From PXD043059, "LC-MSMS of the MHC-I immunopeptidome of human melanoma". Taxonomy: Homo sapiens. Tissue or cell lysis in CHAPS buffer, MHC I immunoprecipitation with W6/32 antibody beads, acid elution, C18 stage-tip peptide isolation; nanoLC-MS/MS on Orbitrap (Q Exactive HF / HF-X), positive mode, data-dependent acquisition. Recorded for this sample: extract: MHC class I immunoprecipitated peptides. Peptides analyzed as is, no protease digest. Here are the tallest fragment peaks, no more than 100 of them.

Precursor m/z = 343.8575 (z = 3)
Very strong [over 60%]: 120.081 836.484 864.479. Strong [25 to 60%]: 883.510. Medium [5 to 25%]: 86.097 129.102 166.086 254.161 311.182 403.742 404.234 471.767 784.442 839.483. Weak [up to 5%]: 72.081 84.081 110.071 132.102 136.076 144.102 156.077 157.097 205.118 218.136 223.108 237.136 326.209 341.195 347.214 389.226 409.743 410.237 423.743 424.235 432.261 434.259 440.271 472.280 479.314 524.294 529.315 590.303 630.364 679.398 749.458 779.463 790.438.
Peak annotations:
- y1, 166.086
- y2, 223.108
- y6, 590.303
- y9 2+, 471.767
- b3, 341.195
- b6 2+, 347.214
- b8 2+, 404.234
- b9, 864.479
- b8-NH3, 790.438
- b9-H2O 2+, 423.743
- b9-NH3 2+, 424.235
- a2, 157.097
- a9, 836.484
- internal PR, 254.161
- internal PRG, 311.182
- imm V, 72.081
- imm F, 120.081
First choice: SPRVPRGGGF (prob. 99%)
Modifications: none
Source protein: Seizure 6-like protein 2 (SEZ6L2, Q6UXD5)
Position in protein: 270-279
Residues the ladder does not order: P2-R3, P5-R6